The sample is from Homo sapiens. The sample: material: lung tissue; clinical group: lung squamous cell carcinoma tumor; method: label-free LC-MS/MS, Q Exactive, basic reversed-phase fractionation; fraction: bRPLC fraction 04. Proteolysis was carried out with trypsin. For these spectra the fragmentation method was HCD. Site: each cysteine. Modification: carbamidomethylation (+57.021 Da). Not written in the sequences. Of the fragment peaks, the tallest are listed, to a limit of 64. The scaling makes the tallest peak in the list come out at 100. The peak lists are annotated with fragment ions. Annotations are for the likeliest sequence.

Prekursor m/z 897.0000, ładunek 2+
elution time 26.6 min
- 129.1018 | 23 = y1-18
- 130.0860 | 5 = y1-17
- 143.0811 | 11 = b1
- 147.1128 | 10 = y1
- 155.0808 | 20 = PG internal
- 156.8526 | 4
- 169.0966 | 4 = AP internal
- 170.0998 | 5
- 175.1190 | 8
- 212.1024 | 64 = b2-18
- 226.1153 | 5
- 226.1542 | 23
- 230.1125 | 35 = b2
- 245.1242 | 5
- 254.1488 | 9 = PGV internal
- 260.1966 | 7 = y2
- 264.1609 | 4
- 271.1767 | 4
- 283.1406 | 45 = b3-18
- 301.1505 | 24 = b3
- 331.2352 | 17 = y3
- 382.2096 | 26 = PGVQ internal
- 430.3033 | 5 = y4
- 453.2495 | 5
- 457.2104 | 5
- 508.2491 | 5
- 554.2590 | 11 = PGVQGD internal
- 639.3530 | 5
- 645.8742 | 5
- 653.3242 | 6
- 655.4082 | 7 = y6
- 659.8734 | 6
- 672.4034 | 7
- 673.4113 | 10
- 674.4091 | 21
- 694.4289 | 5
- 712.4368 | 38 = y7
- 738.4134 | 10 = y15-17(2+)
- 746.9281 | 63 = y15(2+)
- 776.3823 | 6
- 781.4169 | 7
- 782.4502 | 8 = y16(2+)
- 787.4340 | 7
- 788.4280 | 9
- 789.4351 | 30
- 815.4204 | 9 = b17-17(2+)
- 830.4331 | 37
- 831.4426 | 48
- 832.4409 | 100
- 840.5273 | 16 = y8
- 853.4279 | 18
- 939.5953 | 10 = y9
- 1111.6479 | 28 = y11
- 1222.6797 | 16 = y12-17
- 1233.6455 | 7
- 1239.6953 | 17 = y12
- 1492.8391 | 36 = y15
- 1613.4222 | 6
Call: [Carbamyl]-VSAPGVQGDVKGPQVALK (prob. 99%)
PTMs: carbamylation on the N-terminus
Calculated monoisotopic mass: 1791.9843 Da
Mass error: +0.6 ppm
Explained intensity: 58%
Organism: Homo sapiens
Measured neutral mass: 1791.985 Da
Order not shown by the fragments: P4-V6, G8-D9, P13-Q14